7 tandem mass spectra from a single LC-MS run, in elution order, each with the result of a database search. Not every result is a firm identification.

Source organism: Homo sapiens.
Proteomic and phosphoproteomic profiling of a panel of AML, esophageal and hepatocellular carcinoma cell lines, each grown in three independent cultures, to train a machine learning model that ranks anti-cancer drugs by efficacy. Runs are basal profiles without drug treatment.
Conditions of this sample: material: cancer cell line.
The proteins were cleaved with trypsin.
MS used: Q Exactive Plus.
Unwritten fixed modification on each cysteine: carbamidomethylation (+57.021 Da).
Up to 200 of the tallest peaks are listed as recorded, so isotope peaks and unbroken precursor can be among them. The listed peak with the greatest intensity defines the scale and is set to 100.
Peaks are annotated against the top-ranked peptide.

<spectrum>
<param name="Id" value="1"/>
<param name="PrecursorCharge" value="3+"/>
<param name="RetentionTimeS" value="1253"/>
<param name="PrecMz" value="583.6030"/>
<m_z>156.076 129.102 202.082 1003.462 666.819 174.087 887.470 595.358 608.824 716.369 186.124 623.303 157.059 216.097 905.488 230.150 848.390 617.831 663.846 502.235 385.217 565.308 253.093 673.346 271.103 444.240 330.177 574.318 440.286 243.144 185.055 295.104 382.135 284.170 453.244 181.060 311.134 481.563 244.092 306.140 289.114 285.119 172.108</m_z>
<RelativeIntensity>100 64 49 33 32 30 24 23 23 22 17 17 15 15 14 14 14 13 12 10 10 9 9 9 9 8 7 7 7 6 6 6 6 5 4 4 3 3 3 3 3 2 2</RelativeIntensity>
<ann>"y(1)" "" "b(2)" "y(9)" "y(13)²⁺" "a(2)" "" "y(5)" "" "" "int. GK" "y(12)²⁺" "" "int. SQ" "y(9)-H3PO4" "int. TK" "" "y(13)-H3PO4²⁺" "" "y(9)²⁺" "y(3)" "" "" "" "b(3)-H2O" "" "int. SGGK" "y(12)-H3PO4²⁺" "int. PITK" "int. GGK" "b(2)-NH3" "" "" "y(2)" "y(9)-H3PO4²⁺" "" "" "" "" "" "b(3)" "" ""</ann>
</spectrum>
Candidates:
1. NSSQSGGKPGSS[Phospho]PITKH: 80%
2. NSSQSGGKPGS[Phospho]SPITKH: 15%

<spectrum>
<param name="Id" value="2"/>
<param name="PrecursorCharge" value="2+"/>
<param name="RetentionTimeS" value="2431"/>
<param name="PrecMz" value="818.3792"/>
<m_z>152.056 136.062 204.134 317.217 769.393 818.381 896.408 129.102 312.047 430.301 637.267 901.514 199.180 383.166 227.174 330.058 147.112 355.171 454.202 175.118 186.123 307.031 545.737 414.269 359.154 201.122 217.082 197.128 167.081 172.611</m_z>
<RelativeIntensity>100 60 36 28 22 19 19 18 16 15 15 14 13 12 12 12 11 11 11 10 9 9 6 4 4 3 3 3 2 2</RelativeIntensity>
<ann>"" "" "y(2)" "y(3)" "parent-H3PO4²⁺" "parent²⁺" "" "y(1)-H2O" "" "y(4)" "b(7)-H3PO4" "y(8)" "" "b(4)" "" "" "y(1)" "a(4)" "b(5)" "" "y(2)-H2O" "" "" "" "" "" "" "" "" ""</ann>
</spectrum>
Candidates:
1. STGHANS[Phospho]PCTIIIGK: 99%

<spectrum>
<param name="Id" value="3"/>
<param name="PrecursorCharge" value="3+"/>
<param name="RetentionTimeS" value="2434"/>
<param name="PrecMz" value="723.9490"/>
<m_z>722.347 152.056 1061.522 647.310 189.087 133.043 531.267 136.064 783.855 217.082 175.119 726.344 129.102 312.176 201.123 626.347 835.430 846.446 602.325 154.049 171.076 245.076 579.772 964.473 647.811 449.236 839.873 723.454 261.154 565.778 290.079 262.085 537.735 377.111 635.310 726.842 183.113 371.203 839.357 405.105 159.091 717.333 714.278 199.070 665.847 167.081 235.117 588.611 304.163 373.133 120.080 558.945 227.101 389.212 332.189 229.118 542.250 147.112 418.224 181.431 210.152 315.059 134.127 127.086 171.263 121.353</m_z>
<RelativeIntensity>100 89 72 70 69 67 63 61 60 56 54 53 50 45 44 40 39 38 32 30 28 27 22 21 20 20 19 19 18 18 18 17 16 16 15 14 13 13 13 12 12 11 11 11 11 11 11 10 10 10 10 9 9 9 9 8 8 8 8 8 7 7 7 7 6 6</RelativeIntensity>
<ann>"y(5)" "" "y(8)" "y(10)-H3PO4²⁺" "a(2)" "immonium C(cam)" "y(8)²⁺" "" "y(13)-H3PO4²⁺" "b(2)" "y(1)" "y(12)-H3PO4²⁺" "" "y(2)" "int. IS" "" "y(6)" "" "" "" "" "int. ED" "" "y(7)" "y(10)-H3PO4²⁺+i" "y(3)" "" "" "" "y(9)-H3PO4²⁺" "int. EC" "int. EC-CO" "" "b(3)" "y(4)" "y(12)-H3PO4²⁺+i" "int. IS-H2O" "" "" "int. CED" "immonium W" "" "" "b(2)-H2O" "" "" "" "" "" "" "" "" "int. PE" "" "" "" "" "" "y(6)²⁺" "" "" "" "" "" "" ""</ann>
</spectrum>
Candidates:
1. SECEDGTYS[Phospho]PEISWHHR: 99%

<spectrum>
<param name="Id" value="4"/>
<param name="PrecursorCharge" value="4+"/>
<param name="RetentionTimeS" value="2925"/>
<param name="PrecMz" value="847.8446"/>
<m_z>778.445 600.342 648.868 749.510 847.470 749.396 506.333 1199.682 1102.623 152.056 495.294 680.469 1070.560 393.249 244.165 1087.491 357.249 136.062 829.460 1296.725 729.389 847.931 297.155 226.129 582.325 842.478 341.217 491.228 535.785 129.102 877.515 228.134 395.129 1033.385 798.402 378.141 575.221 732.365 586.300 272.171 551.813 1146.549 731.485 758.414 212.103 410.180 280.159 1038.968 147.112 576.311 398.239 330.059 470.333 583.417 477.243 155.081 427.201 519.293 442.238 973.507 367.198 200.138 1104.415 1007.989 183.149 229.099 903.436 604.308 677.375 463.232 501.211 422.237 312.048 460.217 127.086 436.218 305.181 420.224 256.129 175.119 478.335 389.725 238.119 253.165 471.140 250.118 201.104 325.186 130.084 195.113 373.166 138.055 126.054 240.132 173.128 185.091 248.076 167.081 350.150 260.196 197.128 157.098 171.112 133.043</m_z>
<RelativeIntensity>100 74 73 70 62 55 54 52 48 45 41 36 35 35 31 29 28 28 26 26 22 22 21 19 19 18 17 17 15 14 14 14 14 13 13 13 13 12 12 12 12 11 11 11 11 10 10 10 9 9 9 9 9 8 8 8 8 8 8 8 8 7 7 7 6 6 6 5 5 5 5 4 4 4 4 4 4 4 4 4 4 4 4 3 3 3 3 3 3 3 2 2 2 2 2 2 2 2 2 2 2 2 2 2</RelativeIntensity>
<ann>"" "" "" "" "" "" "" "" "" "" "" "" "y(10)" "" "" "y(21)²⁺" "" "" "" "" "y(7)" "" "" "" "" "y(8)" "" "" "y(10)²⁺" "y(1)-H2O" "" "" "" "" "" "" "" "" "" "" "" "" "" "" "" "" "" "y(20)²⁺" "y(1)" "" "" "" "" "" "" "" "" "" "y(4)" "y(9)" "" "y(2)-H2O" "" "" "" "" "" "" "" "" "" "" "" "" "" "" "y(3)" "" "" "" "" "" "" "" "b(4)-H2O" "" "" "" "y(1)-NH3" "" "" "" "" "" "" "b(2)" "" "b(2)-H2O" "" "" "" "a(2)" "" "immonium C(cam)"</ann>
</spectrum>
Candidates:
1. SPHS[Phospho]PS[Phospho]PIAT[Phospho]PPSQSSSCSDAPMLSTVHSAK: 30%
2. S[Phospho]PHS[Phospho]PSPIAT[Phospho]PPSQSSSCSDAPMLSTVHSAK: 20%
3. S[Phospho]PHS[Phospho]PS[Phospho]PIATPPSQSSSCSDAPMLSTVHSAK: 20%
4. S[Phospho]PHSPS[Phospho]PIAT[Phospho]PPSQSSSCSDAPMLSTVHSAK: 15%

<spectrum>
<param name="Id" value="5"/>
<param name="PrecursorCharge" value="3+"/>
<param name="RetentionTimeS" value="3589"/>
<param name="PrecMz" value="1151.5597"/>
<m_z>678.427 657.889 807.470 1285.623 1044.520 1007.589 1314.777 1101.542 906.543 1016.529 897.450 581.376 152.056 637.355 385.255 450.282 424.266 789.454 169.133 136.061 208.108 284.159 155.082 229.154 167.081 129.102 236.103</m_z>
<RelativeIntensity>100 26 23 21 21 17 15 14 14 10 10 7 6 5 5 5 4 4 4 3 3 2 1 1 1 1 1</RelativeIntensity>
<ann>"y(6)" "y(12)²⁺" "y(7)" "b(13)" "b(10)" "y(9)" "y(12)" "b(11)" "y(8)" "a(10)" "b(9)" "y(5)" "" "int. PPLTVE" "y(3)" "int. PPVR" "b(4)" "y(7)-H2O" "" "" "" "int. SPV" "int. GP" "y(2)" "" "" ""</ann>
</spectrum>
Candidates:
1. RGPLSQNGSFGPSPVSGGECS[Phospho]PPLTVEPPVRPL: 65%
2. RGPLSQNGSFGPSPVS[Phospho]GGECSPPLTVEPPVRPL: 20%
3. RGPLSQNGSFGPS[Phospho]PVSGGECSPPLTVEPPVRPL: 5%

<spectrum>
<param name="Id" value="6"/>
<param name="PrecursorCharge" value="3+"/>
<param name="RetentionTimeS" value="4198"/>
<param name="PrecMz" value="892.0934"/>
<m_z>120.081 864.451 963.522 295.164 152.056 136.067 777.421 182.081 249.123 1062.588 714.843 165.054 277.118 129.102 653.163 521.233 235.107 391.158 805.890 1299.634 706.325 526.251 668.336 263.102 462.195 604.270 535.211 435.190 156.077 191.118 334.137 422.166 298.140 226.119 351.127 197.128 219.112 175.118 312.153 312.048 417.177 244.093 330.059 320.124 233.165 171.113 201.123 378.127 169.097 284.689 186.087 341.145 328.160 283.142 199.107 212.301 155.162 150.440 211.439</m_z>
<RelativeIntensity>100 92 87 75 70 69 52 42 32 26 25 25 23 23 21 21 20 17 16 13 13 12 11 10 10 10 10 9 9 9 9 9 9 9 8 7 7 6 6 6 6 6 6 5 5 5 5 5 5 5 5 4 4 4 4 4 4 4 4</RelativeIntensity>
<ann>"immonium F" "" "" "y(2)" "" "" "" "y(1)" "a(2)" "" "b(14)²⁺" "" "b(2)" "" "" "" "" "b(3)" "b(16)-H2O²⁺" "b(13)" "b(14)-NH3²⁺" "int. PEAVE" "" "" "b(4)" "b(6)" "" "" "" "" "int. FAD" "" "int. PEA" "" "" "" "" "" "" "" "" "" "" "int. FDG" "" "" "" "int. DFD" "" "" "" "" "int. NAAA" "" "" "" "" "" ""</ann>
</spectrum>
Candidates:
1. FENAAAGNKPEAVEVTFADFDGVLY: 90%

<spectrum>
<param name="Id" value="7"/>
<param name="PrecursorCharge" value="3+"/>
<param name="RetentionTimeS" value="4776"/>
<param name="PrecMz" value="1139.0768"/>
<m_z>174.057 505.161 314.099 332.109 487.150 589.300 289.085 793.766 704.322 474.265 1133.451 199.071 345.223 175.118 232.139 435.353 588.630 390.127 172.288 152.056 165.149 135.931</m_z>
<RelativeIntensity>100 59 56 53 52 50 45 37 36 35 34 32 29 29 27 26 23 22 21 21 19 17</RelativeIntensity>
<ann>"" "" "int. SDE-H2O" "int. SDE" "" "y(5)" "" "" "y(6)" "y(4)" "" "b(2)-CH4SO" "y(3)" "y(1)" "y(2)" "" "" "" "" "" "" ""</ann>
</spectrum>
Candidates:
1. M[Oxidation]DT[Phospho]DLY[Phospho]DEFGN[Deamidated]YIGPELDSDEDDDELGR: 20%
2. M[Oxidation]DTDLY[Phospho]DEFGNYIGPELDS[Phospho]DEDDDELGR with an M+1 precursor: 15%
3. M[Oxidation]DT[Phospho]DLYDEFGNYIGPELDS[Phospho]DEDDDELGR with an M+1 precursor: 10%
4. M[Oxidation]DTDLYDEFGNY[Phospho]IGPELDS[Phospho]DEDDDELGR with an M+1 precursor: 10%